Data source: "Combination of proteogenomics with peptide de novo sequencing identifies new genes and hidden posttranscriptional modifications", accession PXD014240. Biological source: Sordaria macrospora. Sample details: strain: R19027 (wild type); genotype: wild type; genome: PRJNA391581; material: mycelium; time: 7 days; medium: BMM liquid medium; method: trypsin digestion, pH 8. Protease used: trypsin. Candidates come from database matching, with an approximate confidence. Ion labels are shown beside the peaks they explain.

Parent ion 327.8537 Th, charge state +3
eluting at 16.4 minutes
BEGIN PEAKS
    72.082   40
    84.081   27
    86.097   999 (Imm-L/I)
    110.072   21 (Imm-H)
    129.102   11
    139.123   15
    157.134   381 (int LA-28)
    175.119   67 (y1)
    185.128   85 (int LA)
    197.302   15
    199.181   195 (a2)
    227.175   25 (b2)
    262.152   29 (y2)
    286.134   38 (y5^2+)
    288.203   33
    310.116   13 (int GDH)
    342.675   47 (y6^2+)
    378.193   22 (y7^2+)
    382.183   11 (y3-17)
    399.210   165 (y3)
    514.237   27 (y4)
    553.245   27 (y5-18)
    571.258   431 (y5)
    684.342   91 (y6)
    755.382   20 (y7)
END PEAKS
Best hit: LLAIGDHSR - 99%
Modifications: none
Formula: C42H72N14O13
Error: -1.1 ppm
Matched intensity: 95%
Source protein: WD40 domain-containing protein (SMACR_01928, A0A8S8ZIW7)
Protein positions: 254-262
Order taken from the database: none